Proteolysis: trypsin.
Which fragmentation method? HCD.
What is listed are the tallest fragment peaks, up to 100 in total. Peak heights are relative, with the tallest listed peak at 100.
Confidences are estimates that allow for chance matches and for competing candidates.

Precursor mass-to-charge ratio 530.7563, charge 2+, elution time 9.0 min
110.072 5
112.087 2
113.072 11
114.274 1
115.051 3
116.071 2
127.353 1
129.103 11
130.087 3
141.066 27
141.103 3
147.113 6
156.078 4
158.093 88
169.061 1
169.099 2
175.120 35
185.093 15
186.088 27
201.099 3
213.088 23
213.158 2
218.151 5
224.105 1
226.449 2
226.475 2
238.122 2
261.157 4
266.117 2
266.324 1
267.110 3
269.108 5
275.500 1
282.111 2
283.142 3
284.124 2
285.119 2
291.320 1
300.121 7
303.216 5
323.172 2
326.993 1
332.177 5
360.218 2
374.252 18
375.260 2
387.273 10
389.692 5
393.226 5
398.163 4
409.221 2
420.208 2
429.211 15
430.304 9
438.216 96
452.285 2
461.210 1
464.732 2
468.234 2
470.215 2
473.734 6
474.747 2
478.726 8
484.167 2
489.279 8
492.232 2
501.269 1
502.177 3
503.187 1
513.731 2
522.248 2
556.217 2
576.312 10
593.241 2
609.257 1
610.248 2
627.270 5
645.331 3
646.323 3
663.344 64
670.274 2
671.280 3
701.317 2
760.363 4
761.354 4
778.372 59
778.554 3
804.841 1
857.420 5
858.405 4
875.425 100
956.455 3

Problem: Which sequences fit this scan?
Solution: NAPDSSDAKR
Assignment confidence: almost certain
Close rivals: n/a

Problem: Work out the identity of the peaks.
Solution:
  175.120 y1
  303.216 y2
  374.252 y3
  489.279 y4
  576.312 y5
  663.344 y6
  332.177 y6++
  778.372 y7
  389.692 y7++
  875.425 y8
  438.216 y8++
  473.734 y9++
  186.088 b2
  283.142 b3
  645.331 y6-H2O
  646.323 y6-NH3
  323.172 y6-H2O++
  760.363 y7-H2O
  857.420 y8-H2O
  858.405 y8-NH3
  429.211 y8-H2O++
  464.732 y9-H2O++
  169.061 b2-NH3
  266.117 b3-NH3
  158.093 a2
  522.248 prec-NH3++
  141.103 internal AP-CO
  169.099 internal AP
  185.093 internal PD-CO
  213.088 internal PD
  282.111 internal PDS-H2O
  284.124 internal APD
  300.121 internal PDS
  502.177 internal PDSSD
  112.087 imm. R-NH3

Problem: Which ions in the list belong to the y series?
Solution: y1, y2, y3, y4, y5, y6, y7, y8 and y9.

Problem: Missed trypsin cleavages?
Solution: 1 left uncut: after K9.